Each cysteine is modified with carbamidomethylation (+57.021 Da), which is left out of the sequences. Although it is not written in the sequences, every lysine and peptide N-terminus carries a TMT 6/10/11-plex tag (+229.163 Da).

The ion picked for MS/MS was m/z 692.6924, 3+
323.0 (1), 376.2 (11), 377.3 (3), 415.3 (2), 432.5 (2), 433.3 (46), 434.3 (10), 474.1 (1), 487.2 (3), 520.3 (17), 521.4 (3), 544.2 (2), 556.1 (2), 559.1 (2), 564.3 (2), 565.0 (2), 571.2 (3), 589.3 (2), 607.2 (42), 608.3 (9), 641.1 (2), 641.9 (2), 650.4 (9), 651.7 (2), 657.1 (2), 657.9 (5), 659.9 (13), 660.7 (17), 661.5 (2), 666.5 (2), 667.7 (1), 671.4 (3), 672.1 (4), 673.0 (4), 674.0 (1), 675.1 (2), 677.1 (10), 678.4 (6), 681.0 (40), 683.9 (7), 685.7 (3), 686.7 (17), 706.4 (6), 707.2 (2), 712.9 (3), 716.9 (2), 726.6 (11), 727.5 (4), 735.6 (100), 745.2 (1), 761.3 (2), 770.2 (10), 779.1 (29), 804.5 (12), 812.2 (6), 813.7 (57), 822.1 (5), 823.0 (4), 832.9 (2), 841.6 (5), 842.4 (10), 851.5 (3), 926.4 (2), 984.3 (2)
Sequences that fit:
1. QEPEVNGGSGDAVSSGK (prob. 99%)
Modifications: only the fixed ones
Elemental formula: C80[13C]8H144N22[15N]2O33
Bond coverage: 10 of 16
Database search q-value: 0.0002
Taxon: Mus musculus
Measured neutral mass: 2075.055 Da
Fragment assignments:
323.0 1 ?
376.2 11 y1
377.3 3 y1 isotope
415.3 2 ?
432.5 2 ?
433.3 46 y2
434.3 10 y2 isotope
474.1 1 ?
487.2 3 b2
520.3 17 y3
521.4 3 y3 isotope
544.2 2 ?
556.1 2 ?
559.1 2 ?
564.3 2 b9++
565.0 2 ?
571.2 3 ?
589.3 2 ?
607.2 42 y4
608.3 9 y4 isotope
641.1 2 ?
641.9 2 ?
650.4 9 b11++
651.7 2 ?
657.1 2 ?
657.9 5 ?
659.9 13 ?
660.7 17 ?
661.5 2 ?
666.5 2 ?
667.7 1 ?
671.4 3 ?
672.1 4 ?
673.0 4 ?
674.0 1 ?
675.1 2 ?
677.1 10 b12-H2O++
678.4 6 ?
681.0 40 ?
683.9 7 ?
685.7 3 b12++
686.7 17 p-H2O+++
706.4 6 y5
707.2 2 y5 isotope
712.9 3 ?
716.9 2 ?
726.6 11 b13-H2O++
727.5 4 ?
735.6 100 b13++
745.2 1 ?
761.3 2 ?
770.2 10 ?
779.1 29 b14++
804.5 12 ?
812.2 6 b5
813.7 57 b15-H2O++
822.1 5 ?
823.0 4 ?
832.9 2 ?
841.6 5 ?
842.4 10 ?
851.5 3 ?
926.4 2 b6
984.3 2 ?

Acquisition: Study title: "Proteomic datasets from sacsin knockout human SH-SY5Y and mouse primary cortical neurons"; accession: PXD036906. This one is from Mus musculus. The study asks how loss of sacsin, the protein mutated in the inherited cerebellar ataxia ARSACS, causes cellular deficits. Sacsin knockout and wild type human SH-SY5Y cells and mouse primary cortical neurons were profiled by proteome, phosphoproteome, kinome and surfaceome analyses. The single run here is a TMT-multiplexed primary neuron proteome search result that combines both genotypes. Cleaved with trypsin. For these spectra the fragmentation method was CID. MS2 resolution: low (0.5 m/z tolerance).